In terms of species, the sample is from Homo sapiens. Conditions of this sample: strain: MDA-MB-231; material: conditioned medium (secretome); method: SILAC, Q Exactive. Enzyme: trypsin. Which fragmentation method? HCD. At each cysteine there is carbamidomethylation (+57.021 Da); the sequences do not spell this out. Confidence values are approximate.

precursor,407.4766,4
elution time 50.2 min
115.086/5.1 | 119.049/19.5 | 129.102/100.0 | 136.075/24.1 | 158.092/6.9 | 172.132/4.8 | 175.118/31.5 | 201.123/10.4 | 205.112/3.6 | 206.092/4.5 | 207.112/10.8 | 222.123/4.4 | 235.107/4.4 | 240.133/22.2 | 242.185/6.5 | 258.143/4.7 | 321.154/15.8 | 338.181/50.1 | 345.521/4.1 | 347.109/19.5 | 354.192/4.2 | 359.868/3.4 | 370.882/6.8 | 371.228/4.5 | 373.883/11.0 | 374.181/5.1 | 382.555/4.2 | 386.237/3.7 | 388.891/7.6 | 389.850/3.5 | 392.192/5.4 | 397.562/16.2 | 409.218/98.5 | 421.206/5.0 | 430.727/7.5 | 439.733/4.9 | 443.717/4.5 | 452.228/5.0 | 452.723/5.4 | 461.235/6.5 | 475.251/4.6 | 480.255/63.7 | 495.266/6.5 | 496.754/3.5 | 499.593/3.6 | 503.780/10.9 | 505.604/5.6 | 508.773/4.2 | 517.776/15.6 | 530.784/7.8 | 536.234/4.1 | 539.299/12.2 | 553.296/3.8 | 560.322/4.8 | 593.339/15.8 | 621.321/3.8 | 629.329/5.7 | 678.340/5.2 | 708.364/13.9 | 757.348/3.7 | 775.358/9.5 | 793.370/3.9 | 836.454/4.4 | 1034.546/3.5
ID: LKEKYEKDIAAYR
Match confidence: 98%
PTMs: none; Elemental formula: C74H119N19O22; Calculated monoisotopic mass: 1625.8777 Da; Mass error: -0.3 ppm; Matched intensity: 54%
Peak labels:
409.218,y3
480.255,y4
338.181,y2
175.118,y1
136.075,Y immonium
240.133,internal KE-H2O
321.154,y2-NH3
593.339,y5
517.776,b8(2+)
708.364,y6
207.112,internal AY-CO
158.092,y1-NH3
242.185,b2
392.192,y3-NH3
421.206,internal EKY
258.143,internal KE
371.228,b3
836.454,y7
235.107,internal AY
508.773,b8-H2O(2+)
536.234,internal YEKD
345.521,b8(3+)
386.237,internal KEK
205.112,y3(2+)
1034.546,b8